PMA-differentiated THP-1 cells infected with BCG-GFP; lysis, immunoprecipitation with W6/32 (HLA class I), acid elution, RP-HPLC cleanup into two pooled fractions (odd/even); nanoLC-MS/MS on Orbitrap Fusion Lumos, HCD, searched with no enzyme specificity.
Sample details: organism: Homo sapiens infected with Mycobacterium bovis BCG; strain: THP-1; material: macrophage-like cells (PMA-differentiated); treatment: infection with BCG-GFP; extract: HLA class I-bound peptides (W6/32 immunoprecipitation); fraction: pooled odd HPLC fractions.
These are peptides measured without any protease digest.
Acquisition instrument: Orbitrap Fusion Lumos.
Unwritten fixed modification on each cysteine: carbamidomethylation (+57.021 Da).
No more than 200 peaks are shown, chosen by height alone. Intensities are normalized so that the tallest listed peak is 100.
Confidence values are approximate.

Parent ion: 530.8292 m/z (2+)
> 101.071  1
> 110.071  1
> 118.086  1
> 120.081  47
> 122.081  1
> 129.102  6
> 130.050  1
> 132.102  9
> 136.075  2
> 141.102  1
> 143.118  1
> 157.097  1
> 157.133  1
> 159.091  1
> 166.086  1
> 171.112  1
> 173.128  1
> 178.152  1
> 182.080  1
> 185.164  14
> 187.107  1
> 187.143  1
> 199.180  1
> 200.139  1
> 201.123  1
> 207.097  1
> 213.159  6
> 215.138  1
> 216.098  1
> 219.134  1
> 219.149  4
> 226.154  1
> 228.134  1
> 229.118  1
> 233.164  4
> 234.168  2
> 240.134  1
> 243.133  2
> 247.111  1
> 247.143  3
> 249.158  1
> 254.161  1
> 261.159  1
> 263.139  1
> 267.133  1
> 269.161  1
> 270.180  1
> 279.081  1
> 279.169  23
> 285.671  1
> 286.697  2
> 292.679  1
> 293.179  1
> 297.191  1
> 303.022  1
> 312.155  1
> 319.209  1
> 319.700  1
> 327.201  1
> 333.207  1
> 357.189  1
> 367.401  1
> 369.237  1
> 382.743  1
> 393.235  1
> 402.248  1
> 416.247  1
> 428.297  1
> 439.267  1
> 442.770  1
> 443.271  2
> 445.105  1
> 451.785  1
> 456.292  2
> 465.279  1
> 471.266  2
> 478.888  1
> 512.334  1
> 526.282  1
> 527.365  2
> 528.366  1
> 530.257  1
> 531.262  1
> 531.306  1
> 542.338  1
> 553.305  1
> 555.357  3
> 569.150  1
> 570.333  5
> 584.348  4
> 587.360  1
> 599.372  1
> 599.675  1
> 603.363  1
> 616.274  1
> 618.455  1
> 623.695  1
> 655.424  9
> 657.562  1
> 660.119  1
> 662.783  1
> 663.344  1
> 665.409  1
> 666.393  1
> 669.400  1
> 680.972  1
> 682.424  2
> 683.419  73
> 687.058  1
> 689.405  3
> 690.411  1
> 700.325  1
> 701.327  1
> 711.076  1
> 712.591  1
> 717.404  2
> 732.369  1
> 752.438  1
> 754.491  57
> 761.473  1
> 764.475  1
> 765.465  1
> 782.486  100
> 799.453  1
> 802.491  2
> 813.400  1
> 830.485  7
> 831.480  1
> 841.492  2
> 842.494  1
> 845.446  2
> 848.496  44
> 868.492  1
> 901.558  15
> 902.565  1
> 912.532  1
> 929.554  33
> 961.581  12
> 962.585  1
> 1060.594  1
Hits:
1) VLSRVQVFL (very strong, 99%)
Elemental formula: C50H85N13O12
Monoisotopic mass: 1059.6441 Da
Precursor error: -0.2 ppm
Bonds covered: 7 of 8
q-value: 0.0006
Protein: Piezo-type mechanosensitive ion channel component 1 (PIEZO1, Q92508)
Precursor neutral mass: 1059.644 Da
Residues the ladder does not order: S3-R4
What each peak is: b7 782.486 | b6 683.419 | a7 754.491 | F immonium 120.081 | y7 848.496 | b8 929.554 | y2 279.169 | a8 901.558 | a2 185.164 | y8 961.581 | a6 655.424 | y1 132.102 | y7-H2O 830.485 | b2 213.159 | int. VF-CO 219.149 | b5 555.357 | int. VF 247.143 | int. SRVQ 471.266 | b4 456.292 | a5 527.365 | b7-NH3 765.465 | b6-H2O²⁺ 333.207 | b8-NH3 912.532 | y2-H2O 261.159 | int. LS-CO 173.128 | int. VQ 228.134 | b6-H2O 665.409 | int. LS 201.123 | b6-NH3 666.393 | b7-H2O 764.475 | y8 13C 962.585 | b7-H2O²⁺ 382.743 | int. VQ-CO 200.139 | a4 428.297 | int. VQV 327.201 | Q immonium 101.071 | b4-NH3 439.267 | b8²⁺ 465.279 | a8 13C 902.565 | a5 13C 528.366